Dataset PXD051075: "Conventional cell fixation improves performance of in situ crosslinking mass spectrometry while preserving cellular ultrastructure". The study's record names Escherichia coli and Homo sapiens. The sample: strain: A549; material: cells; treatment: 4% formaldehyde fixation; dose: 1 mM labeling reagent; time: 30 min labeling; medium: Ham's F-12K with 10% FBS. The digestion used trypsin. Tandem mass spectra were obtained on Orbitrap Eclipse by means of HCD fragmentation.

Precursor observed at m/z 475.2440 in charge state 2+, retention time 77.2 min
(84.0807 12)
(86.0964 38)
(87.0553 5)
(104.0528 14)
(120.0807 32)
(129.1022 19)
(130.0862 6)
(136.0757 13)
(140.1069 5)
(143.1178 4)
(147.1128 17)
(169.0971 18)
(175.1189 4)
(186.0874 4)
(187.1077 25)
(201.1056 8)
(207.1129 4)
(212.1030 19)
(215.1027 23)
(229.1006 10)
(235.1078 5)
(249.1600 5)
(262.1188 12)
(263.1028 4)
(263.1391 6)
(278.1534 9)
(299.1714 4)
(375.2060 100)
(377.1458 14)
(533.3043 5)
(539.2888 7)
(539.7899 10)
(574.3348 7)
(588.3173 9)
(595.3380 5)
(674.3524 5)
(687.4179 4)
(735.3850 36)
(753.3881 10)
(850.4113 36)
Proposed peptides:
* VDFNVPMK (confidence 99%)
Modifications: none; Precursor error: -0.5 ppm; Share of listed intensity explained: 69%; Bond coverage: 6 of 7; Measured neutral mass: 948.473 Da; Order taken from the database: N4-V5
Peak annotations: y1 = 147.11, y2 = 278.15, y3 = 375.21, y5 = 588.32, y6 = 735.39, y7 = 850.41, b2 = 215.10, y1-H2O = 129.10, y1-NH3 = 130.09, a2 = 187.11, internal PM-CO = 201.11, internal PM = 229.10, internal DF-CO = 235.11, internal FN = 262.12, internal DF = 263.10, internal DFN = 377.15, Imm-K-NH3 = 84.08, Imm-N = 87.06, Imm-M = 104.05, Imm-F = 120.08
Probable co-eluting peptide: FKGQILMPNIGYGSNKK, 4+, precursor 474.51. Ions: y5 = 533.30, b5 = 574.33, b6 = 687.42, y7 = 753.39